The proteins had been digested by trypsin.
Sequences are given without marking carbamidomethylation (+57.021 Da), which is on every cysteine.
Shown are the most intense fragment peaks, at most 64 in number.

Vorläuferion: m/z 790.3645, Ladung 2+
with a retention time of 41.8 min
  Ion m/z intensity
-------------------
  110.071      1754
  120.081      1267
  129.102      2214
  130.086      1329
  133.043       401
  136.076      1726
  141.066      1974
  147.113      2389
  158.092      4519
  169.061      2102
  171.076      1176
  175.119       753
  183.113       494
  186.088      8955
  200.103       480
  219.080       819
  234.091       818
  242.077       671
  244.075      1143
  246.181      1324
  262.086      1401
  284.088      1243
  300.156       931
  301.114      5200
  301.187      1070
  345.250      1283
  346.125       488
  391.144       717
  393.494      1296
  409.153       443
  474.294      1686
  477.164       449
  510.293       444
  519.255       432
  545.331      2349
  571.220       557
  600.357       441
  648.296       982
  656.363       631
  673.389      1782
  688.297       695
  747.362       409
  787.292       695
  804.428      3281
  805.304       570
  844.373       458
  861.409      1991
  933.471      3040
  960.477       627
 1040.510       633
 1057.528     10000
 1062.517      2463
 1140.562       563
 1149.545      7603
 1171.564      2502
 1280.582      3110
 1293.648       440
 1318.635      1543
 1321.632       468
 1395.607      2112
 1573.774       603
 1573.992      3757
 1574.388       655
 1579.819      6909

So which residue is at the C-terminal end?
R (arginine).

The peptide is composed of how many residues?
The peptide is 13 residues long.

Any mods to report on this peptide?
No, none to report.

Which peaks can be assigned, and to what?
175.119 y1+ +R, 519.255 y4+ +NET, 648.296 y5+ +E, 747.362 y6+ +V, 861.409 y7+ +N, 960.477 y8+ +V, 1057.528 y9+ +P, 1171.564 y10+ +N, 1318.635 y11+ +F, 262.086 b2+ +CT, 409.153 b3+ +F, 158.092 y1-NH3+, 844.373 y7-NH3+, 1040.510 y9-NH3+, 244.075 b2-H2O+, 391.144 b3-H2O+, 133.043 a1+, 234.091 a2+, 120.081 imm. F

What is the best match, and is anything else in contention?
  CTFNPVNVENETR (secure)
Probable second peptide in the scan: NADMSEEMQAEVVK/2 at m/z 790.85, with 147.113 y1+, 186.088 b2+, 246.181 y2+, 301.114 b3+, 345.250 y3+, 474.294 y4+, 545.331 y5+, 673.389 y6+, 804.428 y7+, 933.471 y8+, 1062.517 y9+, 1149.545 y10+, 1280.582 y11+, 1395.607 y12+